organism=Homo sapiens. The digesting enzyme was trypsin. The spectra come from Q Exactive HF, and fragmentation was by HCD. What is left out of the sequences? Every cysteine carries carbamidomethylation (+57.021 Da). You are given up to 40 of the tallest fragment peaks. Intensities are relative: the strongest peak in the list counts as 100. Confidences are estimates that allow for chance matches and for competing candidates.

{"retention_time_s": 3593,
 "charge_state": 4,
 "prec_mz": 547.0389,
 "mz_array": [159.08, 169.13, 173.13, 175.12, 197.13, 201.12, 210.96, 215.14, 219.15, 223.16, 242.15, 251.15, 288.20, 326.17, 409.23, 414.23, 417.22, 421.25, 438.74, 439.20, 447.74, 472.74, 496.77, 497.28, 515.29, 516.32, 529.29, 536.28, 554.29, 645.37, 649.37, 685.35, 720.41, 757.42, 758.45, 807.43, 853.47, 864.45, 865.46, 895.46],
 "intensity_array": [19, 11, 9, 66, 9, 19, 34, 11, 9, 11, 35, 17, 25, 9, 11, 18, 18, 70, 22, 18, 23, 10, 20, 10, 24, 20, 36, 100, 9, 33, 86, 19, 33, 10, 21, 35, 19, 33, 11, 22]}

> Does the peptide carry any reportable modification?
Yes. What should be reported: oxidation on M2.

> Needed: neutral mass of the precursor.
Neutral mass: 2184.126 Da; formula: (m/z − 1.00728) × 4.

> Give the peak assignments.
y1 at 175.12, y3 at 421.25, y4 at 536.28, y5 at 649.37, y6 at 720.41, y7 at 807.43, y8 at 864.45, b4++ at 251.15, b9++ at 472.74, b10++ at 529.29, internal SA at 159.08, internal PLD at 326.17

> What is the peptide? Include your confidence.
1. KM(ox)KPLDGSALYTGSALDFVR, 0.99